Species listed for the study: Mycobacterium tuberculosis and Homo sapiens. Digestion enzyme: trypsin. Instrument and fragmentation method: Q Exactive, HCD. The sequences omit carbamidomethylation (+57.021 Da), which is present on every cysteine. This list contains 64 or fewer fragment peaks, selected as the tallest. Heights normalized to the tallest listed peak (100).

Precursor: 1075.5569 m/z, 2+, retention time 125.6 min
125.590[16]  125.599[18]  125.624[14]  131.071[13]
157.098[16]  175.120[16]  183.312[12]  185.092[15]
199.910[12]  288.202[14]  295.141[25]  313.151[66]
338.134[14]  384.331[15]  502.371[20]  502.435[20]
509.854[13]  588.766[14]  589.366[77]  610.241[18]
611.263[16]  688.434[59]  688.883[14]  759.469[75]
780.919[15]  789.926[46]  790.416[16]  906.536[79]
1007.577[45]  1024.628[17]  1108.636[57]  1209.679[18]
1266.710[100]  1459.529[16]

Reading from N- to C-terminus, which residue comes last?
Arginine, i.e. R.

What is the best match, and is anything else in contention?
ASRQEPSQGTTTFAVTSILR (fairly confident, 90%)

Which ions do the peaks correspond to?
y12 = 1266.710; y8 = 906.536; y5 = 589.366; y7 = 759.469; internal-PSQ = 313.151; y6 = 688.434; y10 = 1108.636; y15^2 = 789.926; y9 = 1007.577; internal-PSQ-18 = 295.141; y11 = 1209.679; internal-PS-28 = 157.098; y1 = 175.120; internal-PS = 185.092; y15-18^2 = 780.919; y2 = 288.202; y13-18^2 = 688.883

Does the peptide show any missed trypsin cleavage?
The number of missed sites is 1: after R3.

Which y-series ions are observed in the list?
y1, y2, y5, y6, y7, y8, y9, y10, y11, y12 and y15.

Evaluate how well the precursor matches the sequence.
The error is -6.3 ppm, given a calculated m/z of 1075.5636.